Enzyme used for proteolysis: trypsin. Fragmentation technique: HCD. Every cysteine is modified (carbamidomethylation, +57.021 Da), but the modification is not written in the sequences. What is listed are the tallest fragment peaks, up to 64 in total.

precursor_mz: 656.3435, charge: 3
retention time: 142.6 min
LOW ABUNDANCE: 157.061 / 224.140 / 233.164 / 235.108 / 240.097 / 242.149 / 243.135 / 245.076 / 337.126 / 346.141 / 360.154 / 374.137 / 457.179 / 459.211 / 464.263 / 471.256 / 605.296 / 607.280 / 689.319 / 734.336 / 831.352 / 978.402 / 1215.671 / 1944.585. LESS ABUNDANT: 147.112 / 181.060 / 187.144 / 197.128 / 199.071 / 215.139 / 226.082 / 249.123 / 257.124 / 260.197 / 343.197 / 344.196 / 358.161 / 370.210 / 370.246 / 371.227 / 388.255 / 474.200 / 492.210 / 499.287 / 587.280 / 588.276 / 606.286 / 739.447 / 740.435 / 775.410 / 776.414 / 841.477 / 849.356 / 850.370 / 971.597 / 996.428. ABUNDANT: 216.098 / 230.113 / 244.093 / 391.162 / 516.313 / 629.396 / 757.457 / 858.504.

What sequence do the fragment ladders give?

A neutral mass of 1966.009 Da follows from the precursor at m/z 656.3435 with charge 3+.

With water plus a proton (19.018) as the starting point, the y ladder from the C-terminus reads:
y1 147.112: +128.094 = K
y2 260.197: +113.085 = L/I
y3 388.255: +128.058 = Q
y4 516.313: +128.058 = Q
y5 629.396: +113.083 = L/I
y6 757.457: +128.061 = Q
y7 858.504: +101.047 = T
y8 971.597: +113.093 = L/I
MH+ minus the last y ion: 995.42 = unidentified residues

The b series is read from the N-terminus and starts from a proton (1.007):
b2 244.093: +243.086 = a gap that could be D + Q, or E + N, or G + W
b3 391.162: +147.069 = F
b4 492.210: +101.048 = T
b5 605.296: +113.086 = L/I
b6 734.336: +129.040 = E
b7 849.356: +115.020 = D
b8 996.428: +147.072 = F

That gives {243.086}FTLEDFLTQLQQLK; these steps do not settle the rest. Any L could be I.

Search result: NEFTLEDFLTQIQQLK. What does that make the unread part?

NE accounts for the 243.086 gap (calc. 243.086).
Calculated mass 1966.005 Da; observed 1966.009 Da.

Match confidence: 99%
Assigned peaks: 147.112: y1, 260.197: y2, 388.255: y3, 516.313: y4, 629.396: y5, 757.457: y6, 858.504: y7, 971.597: y8, 244.093: b2, 391.162: b3, 492.210: b4, 605.296: b5, 734.336: b6, 849.356: b7, 996.428: b8, 370.246: y3-18, 371.227: y3-17, 499.287: y4-17, 740.435: y6-17, 841.477: y7-17, 1215.671: y10-18, 226.082: b2-18, 374.137: b3-17, 474.200: b4-18, 587.280: b5-18, 831.352: b7-18, 216.098: a2, 187.144: int TL-28, 197.128: int TL-18, 215.139: int TL, 230.113: int TQ, 242.149: int QI, 243.135: int LE, 245.076: int ED, 249.123: int FT, 257.124: int QQ, 343.197: int LTQ, 358.161: int LED, 370.210: int QIQ, 459.211: int TLED, 471.256: int TQIQ